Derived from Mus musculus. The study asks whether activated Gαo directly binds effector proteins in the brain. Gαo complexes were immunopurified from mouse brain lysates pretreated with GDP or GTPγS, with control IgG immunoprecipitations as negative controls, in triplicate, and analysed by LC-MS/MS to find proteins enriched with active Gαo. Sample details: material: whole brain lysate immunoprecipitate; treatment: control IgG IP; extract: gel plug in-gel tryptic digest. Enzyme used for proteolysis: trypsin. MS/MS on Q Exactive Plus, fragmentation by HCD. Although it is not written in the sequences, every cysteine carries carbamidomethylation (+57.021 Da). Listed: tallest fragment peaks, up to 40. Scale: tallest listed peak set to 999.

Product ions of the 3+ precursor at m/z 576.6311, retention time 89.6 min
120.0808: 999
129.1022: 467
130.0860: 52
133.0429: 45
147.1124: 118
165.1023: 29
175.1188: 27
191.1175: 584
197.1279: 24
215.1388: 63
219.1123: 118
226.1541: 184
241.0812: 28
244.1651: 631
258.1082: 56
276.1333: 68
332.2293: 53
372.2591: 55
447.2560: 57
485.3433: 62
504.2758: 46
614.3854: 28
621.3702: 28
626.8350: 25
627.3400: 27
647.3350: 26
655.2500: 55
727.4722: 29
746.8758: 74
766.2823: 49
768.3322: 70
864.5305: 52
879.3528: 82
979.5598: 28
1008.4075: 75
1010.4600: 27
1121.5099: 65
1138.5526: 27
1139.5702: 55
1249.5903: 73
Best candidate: AFQELCDHLELKPK, very strong
Theoretical neutral mass: 1726.8712 Da; Explained intensity: 79%; Bonds covered: 10 of 13; Source protein: [F-actin]-monooxygenase MICAL3 (Mical3, Q8CJ19); Species: Mus musculus
Peak annotations:
immonium F: 120.0808
y1-H2O: 129.1022
y1-NH3: 130.0860
immonium C(cam): 133.0429
y1: 147.1124
a2: 191.1175
b2: 219.1123
y2-H2O: 226.1541
y2: 244.1651
internal QE: 258.1082
internal FQ: 276.1333
y3: 372.2591
y4: 485.3433
y5: 614.3854
y10++: 626.8350
y10++ M+1: 627.3400
y6: 727.4722
y12-NH3++: 746.8758
y7: 864.5305
y8: 979.5598